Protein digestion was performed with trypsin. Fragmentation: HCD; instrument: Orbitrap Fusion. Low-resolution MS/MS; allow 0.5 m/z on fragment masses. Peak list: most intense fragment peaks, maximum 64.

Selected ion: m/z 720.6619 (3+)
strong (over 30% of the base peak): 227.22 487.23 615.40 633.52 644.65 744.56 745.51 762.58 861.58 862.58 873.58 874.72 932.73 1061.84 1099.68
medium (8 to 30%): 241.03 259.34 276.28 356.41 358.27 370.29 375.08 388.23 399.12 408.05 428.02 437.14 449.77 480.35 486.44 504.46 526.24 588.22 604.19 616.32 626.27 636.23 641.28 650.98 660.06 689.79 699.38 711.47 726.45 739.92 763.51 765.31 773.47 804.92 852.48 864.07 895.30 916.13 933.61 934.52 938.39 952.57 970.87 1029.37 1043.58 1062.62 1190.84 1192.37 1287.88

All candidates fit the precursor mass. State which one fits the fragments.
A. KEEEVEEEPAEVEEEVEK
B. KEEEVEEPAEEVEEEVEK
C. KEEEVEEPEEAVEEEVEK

It is C, KEEEVEEPEEAVEEEVEK.

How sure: 0.99
Matched peaks:
ion	m/z
y2	276.28
y4	504.46
y5	633.52
y6	762.58
y7	861.58
y8	932.73
y9	1061.84
y10	1190.84
y11	1287.88
y11(2+)	644.65
y13(2+)	773.47
b6	744.56
b7	873.58
b9	1099.68
y6-NH3	745.51
b6-H2O	726.45
y6 M+1	763.51
b7 M+1	874.72
y8 M+1	933.61